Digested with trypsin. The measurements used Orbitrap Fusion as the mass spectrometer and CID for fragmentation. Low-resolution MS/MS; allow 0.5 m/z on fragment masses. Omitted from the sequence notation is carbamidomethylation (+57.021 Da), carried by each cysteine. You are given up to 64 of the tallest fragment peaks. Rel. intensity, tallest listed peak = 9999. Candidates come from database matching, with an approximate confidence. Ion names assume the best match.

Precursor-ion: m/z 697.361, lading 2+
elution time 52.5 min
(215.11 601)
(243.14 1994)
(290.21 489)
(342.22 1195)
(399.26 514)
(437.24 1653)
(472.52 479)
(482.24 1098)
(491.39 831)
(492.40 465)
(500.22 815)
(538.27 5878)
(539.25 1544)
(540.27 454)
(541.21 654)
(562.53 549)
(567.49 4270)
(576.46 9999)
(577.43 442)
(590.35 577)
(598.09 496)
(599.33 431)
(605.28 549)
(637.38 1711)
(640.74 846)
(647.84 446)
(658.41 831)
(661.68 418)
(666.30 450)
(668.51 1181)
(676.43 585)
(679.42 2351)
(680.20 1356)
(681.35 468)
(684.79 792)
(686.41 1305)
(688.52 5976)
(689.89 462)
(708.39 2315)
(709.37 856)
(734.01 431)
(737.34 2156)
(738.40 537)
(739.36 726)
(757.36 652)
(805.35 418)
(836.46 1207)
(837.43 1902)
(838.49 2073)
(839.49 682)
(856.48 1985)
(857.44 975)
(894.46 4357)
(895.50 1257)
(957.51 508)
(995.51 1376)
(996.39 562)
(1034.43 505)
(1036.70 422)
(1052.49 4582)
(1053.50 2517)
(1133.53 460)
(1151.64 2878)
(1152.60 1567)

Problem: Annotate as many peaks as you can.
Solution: y2 at 290.21 | y3 at 437.24 | y4 at 538.27 | y5 at 637.38 | y6 at 708.39 | y7 at 837.43 | y8 at 894.46 | y9 at 995.51 | y10 at 1052.49 | y11 at 1151.64 | y11^2 at 576.46 | y12^2 at 640.74 | b2 at 243.14 | b3 at 342.22 | b4 at 399.26 | b5 at 500.22 | b7 at 686.41 | b8 at 757.36 | b9 at 856.48 | b10 at 957.51 | y10-H2O at 1034.43 | y11-H2O at 1133.53 | y11-H2O^2 at 567.49 | b5-H2O at 482.24 | b8-H2O at 739.36 | b9-H2O at 838.49 | a2 at 215.11 | a7 at 658.41 | parent-H2O^2 at 688.52 | y6 isotope at 709.37 | b9-H2O isotope at 839.49 | b9 isotope at 857.44 | y8 isotope at 895.50 | y9 isotope at 996.39 | y10 isotope at 1053.50 | y11 isotope at 1152.60

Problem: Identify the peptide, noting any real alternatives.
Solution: {"LEVGTGEAVTFDR": "99%"}

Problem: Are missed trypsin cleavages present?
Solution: No, none.

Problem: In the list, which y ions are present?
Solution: y2, y3, y4, y5, y6, y7, y8, y9, y10, y11 and y12.